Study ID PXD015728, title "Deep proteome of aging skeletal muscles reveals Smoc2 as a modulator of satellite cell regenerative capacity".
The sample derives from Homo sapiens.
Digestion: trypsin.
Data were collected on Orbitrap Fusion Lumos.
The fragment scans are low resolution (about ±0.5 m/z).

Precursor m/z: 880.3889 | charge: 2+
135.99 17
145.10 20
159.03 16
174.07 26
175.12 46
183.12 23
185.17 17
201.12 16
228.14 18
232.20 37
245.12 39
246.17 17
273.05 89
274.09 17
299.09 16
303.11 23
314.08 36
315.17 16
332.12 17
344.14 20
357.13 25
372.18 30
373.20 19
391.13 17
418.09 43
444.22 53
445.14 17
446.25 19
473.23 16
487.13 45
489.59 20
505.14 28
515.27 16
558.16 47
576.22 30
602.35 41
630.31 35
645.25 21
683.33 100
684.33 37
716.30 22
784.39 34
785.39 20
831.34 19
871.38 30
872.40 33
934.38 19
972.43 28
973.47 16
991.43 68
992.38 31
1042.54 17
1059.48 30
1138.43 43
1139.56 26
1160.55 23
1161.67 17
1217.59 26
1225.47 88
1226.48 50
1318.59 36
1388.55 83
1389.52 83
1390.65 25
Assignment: SGQVYSFGCNDEGALGR, very strong
Modified residues: none
Calculated monoisotopic mass: 1758.7631 Da
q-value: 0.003
Protein's organism: Homo sapiens
Neutral mass: 1758.763 Da
Residues the ladder does not order: S1-G2, N10-D11, G13-L15
Identified fragments:
135.99,imm(Y)
145.10,b2
175.12,y1
232.20,y2
245.12,a3
273.05,b3
344.14,a4
372.18,b4
473.23,y5
602.35,y6
831.34,y8
871.38,parent-H2O++
934.38,y9
991.43,y10
992.38,y10 13C
1138.43,y11
1139.56,y11 13C
1225.47,y12
1226.48,y12 13C
1388.55,y13
1389.52,y13 13C